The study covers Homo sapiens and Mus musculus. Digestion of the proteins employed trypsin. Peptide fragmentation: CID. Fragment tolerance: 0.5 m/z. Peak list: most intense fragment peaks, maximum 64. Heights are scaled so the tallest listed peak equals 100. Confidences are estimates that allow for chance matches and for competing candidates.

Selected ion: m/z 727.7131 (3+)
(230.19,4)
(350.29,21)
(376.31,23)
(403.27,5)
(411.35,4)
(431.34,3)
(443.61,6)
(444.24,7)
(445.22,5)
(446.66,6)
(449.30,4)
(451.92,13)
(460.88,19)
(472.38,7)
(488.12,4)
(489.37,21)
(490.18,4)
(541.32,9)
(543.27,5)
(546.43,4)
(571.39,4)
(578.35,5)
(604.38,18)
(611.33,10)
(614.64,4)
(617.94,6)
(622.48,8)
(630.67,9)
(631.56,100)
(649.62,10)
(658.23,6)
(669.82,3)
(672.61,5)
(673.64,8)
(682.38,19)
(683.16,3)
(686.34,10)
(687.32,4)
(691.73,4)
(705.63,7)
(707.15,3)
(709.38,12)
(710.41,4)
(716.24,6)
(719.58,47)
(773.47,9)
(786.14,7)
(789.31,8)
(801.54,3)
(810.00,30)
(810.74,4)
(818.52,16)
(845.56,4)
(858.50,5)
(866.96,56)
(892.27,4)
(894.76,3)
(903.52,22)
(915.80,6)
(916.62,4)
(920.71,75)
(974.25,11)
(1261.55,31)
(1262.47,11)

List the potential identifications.
* SFDVNK(tmt)PGC(cam)EVDDLK(tmt) (confidence 0.99)

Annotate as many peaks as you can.
631.56 y9++, 920.71 b6, 866.96 y11++, 719.58 y4, 1261.55 y9, 810.00 y10++, 376.31 y1, 903.52 b14++ or b6-NH3, 350.29 b3, 489.37 y2, 460.88 b6++, 682.38 b10++, 604.38 y3, 818.52 y5, 451.92 b6-H2O++, 974.25 y13++, 1262.47 y9 isotope, 611.33 y12+++, 789.31 b12++, 472.38 y2-NH3, 617.94 b9++, 490.18 y2 isotope, 449.30 b4